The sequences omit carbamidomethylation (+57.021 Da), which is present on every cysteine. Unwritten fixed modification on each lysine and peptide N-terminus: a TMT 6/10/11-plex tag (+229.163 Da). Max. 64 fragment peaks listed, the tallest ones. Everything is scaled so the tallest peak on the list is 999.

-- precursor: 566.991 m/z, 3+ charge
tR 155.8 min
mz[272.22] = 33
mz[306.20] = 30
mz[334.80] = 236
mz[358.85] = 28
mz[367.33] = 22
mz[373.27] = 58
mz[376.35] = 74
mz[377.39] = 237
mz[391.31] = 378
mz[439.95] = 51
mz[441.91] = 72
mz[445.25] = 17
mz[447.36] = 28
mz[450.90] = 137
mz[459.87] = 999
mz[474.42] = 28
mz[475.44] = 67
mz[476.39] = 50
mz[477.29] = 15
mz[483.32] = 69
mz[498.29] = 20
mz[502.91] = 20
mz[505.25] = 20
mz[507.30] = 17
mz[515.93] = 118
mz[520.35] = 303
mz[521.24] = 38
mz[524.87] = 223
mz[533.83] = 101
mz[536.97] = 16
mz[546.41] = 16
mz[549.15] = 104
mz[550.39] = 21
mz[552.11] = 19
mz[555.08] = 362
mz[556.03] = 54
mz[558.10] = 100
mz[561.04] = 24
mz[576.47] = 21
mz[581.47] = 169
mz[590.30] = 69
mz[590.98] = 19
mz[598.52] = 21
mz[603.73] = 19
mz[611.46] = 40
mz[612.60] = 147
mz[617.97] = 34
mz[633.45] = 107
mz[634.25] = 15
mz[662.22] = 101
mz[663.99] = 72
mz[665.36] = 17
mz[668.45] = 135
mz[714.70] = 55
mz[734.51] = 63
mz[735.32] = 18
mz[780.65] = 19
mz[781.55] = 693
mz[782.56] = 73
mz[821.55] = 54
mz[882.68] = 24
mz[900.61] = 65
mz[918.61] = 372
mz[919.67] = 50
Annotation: 272.22 is y2 +PR | 373.27 is y3 +T | 520.35 is y4 +F | 633.45 is y5 +L | 734.51 is y6 +T | 821.55 is y7 +S | 918.61 is y8 +P | 459.87 is y8++ | 367.33 is b1 +H | 498.29 is b2 +M | 611.46 is b3 +L | 306.20 is b3++ | 668.45 is b4 +G | 334.80 is b4++ | 781.55 is b5 +L | 391.31 is b5++ | 439.95 is b6++ +P | 483.32 is b7++ +S | 533.83 is b8++ +T | 663.99 is b10++ +LF | 900.61 is y8-H2O | 450.90 is y8-H2O++ | 524.87 is b8-H2O++ | 581.47 is b9-H2O++ | 521.24 is y4 iso1 | 735.32 is y6 iso1 | 782.56 is b5 iso1 | 919.67 is y8 iso1
Best hit: HMLGLPSTLFTPR (confidence 99%)
Formula: C75[13C]4H128N19[15N]O19S | Calculated monoisotopic mass: 1697.9490 Da | Cleavages seen: 11 of 12 | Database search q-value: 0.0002 | Species: Homo sapiens | Precursor neutral mass: 1697.951 Da | Order taken from the database: P12-R13

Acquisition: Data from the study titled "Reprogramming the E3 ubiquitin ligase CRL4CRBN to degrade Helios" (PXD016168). The sample material stems from Homo sapiens. The sample: run type: fraction series; strain: Jurkat; material: cells; health: T-cell acute lymphoblastic leukemia cell line; time: 4 hours; tmt channels: vehicle (DMSO) x3, ALV1 1 µM, ALV2 1 µM; fraction: 20. Proteins were digested with trypsin. Tandem mass spectra were obtained on Orbitrap Fusion Lumos by means of CID fragmentation. MS2 resolution: low (0.5 m/z tolerance).